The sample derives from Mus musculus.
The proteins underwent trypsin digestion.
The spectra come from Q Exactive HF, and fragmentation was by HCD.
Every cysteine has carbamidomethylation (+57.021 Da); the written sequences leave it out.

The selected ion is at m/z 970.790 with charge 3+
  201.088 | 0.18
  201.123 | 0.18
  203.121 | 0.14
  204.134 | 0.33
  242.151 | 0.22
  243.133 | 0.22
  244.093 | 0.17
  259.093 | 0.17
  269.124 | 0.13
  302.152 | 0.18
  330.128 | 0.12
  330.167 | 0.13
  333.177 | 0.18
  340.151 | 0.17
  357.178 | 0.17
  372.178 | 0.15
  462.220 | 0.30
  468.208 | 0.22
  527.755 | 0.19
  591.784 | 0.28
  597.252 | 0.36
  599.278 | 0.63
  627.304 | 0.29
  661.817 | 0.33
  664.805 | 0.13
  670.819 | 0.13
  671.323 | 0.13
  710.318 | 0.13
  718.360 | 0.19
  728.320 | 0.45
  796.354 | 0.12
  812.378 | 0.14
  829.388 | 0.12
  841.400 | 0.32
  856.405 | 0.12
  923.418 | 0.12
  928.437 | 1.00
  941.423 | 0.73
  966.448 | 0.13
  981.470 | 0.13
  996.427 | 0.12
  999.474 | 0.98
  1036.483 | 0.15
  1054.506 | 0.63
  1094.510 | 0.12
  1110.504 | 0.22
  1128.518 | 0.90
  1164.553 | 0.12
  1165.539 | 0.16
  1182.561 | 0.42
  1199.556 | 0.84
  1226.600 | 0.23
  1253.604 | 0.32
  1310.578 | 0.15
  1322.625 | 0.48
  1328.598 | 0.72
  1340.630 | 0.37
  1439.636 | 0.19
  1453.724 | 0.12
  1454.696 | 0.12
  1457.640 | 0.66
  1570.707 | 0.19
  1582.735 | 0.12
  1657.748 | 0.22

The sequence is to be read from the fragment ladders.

A precursor at m/z 970.790 with charge 3+ means a neutral mass of 2909.348 Da.

y series, read from the C-terminus, beginning at water plus a proton (19.018):
y2 204.134: +185.116 = a gap, perhaps G + K
y3 333.177: +129.043 = E
y4 462.220: +129.043 = E
y5 599.278: +137.058 = H
y6 728.320: +129.042 = E
y7 841.400: +113.080 = L/I
y8 928.437: +87.037 = S
y9 999.474: +71.037 = A
y10 1128.518: +129.044 = E
y11 1199.556: +71.038 = A
y12 1328.598: +129.042 = E
y13 1457.640: +129.042 = E
y15 1657.748: +200.108 = a gap, perhaps L/I + S, or T + V
Last y ion to MH+: 1252.61 = an open gap

The b-ion series, read from the N-terminus, with a start of 1.007 (one proton):
b? 340.151: +339.144 = an open gap
b? 468.208: +128.057 = Q
b? 597.252: +129.044 = E
b? 812.378: +215.126 = a gap, perhaps K + S
b? 941.423: +129.045 = E
b? 1054.506: +113.083 = L/I
b? 1182.561: +128.055 = Q
b? 1253.604: +71.043 = A
b? 1340.630: +87.026 = S
b? 1453.724: +113.094 = L/I

Partial sequence: [339.144]QE[215.126]ELQASLEEAEASLEHEE[185.116]. Leu and Ile weigh the same, so both are written L.

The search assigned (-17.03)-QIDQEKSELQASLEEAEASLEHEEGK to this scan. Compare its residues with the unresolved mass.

339.144 = (-17.03)-QID (calculated 339.143)
215.126 = KS (calculated 215.127)
185.116 = GK (calculated 185.116)
Calculated mass 2909.341 Da; observed 2909.348 Da.

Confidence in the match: 99%
Interpreted peaks: 201.088 = internal EA | 201.123 = internal SL | 204.134 = y2 | 242.151 = internal LQ | 243.133 = internal EL | 244.093 = internal DQ | 259.093 = internal EE | 330.128 = internal EEA | 330.167 = internal SEL | 333.177 = y3 | 340.151 = b3 | 357.178 = internal IDQ | 372.178 = internal LEE | 462.220 = y4 | 468.208 = b4 | 527.755 = b9(2+) | 591.784 = b10(2+) | 597.252 = b5 | 599.278 = y5 | 627.304 = b11(2+) | 661.817 = b12-H2O(2+) | 664.805 = y12(2+) | 670.819 = b12(2+) | 671.323 = b12(2+) isotope | 710.318 = y6-H2O | 718.360 = b13-H2O(2+) | 728.320 = y6 | 812.378 = b7 | 829.388 = y15(2+) | 841.400 = y7 | 856.405 = b15(2+) | 923.418 = b8-H2O | 928.437 = y8 | 941.423 = b8 | 981.470 = y9-H2O | 999.474 = y9 | 1054.506 = b9 | 1110.504 = y10-H2O | 1128.518 = y10 | 1164.553 = b10-H2O | 1165.539 = b10-NH3 | 1182.561 = b10 | 1199.556 = y11 | 1253.604 = b11 | 1310.578 = y12-H2O | 1322.625 = b12-H2O | 1328.598 = y12 | 1340.630 = b12 | 1439.636 = y13-H2O | 1453.724 = b13 | 1457.640 = y13 | 1657.748 = y15